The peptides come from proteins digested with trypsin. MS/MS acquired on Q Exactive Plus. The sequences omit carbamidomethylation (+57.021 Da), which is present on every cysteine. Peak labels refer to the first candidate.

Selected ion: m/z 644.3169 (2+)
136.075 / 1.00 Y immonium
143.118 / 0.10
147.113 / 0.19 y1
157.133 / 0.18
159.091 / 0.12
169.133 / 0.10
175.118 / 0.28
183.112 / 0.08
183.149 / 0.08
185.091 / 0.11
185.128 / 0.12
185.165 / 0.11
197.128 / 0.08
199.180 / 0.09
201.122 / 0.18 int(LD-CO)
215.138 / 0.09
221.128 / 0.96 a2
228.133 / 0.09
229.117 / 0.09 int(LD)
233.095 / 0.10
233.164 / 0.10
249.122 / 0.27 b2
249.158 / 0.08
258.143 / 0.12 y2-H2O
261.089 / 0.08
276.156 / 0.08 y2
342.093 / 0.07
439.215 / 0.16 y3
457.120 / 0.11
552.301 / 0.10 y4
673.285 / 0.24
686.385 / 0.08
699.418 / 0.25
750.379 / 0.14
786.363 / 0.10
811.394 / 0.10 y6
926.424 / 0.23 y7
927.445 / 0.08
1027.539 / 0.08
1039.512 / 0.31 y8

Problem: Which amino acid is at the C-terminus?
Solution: K, that is, lysine.

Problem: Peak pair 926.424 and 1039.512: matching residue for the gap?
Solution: The match is leucine or isoleucine (L/I): gap 113.088, residue mass 113.084.

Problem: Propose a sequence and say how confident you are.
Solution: TFLDCVLYEK [99%]

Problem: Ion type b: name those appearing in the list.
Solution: b2.

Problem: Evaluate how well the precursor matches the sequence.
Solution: The calculated m/z equals 644.3181; accordingly, the error equals -1.9 ppm.

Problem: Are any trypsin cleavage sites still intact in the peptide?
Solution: None present.

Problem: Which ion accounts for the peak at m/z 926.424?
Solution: m/z 926.424 is y7: the last 7 residues (DCVLYEK), charge 1+.